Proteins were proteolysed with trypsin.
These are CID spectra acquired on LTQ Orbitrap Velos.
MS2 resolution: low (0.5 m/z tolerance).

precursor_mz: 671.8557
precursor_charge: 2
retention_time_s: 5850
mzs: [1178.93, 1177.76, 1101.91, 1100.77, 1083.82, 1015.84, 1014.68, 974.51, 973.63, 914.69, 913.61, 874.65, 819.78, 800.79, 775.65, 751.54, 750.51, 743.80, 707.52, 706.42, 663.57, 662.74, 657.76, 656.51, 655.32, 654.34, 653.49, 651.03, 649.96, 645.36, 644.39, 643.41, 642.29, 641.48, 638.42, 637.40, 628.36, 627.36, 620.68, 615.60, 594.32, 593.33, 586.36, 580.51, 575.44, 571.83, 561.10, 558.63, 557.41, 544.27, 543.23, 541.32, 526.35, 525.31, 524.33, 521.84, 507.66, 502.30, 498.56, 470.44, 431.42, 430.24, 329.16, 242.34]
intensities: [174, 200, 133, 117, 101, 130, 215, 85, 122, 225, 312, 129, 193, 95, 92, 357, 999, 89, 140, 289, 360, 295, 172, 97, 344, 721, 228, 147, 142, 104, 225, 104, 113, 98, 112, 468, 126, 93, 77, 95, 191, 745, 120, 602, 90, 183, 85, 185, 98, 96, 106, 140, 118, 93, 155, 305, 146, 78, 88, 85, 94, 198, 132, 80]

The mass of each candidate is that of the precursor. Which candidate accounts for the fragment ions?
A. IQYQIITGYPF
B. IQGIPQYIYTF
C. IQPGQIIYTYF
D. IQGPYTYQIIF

Result: C, IQPGQIIYTYF. The b and y ions that match come to 3 for A, 9 for B, 13 for C and 3 for D.

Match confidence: high
What each peak is:
  329.16 y2+
  430.24 y3+
  593.33 y4+
  706.42 y5+
  242.34 b2+
  524.33 b5+
  637.40 b6+
  750.51 b7+
  913.61 b8+
  1014.68 b9+
  1177.76 b10+
  594.32 y4+ iso1
  638.42 b6+ iso1
  707.52 y5+ iso1
  751.54 b7+ iso1
  914.69 b8+ iso1
  1015.84 b9+ iso1
  1178.93 b10+ iso1